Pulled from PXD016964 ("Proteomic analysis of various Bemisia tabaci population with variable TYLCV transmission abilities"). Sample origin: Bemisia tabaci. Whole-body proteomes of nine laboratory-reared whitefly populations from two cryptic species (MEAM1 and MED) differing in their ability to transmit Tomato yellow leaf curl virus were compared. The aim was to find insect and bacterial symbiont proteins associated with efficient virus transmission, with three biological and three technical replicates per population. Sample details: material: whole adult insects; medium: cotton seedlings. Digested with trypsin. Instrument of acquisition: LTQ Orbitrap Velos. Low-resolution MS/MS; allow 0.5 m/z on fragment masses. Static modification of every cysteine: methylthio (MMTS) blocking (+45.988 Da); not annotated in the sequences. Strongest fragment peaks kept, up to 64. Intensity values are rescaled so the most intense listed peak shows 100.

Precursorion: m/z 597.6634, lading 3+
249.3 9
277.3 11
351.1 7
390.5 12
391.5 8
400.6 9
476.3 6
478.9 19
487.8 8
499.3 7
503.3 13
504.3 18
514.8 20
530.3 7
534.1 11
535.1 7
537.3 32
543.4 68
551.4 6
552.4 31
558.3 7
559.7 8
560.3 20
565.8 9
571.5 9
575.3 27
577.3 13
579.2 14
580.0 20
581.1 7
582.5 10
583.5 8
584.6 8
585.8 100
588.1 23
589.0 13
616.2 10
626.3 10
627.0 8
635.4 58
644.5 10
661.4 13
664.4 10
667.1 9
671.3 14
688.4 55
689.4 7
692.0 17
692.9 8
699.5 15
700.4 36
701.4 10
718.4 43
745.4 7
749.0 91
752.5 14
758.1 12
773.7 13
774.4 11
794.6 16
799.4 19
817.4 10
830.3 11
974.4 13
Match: LYNLAIGGTAVGTGLNTR
Posterior probability: 0.99
Monoisotopic mass: 1789.9686 Da | Error: -0.2 ppm | Share of listed intensity explained: 36% | Backbone bonds with an ion: 10 of 17 | From protein: fumarate hydratase (BEMITA_LOCUS5487, A0A7S5HFZ5) | Residues: 261-278 | Protein's organism: Bemisia tabaci | Neutral mass: 1789.968 Da | Order not shown by the fragments: L1-Y2, N3-L4, G8-A10, L15-R18
Explained peaks:
y4	503.3
y5	560.3
y6	661.4
y7	718.4
y8	817.4
y12^2	552.4
y14^2	644.5
y16^2	758.1
b4	504.3
b5	575.3
b6	688.4
b7	745.4
b10^2	487.8
b11^2	537.3
b12^2	565.8
y8-H2O	799.4
b5-NH3	558.3
b10-H2O^2	478.9
a4	476.3
a8	774.4
y7-H2O or y15^2	700.4
b6 iso1	689.4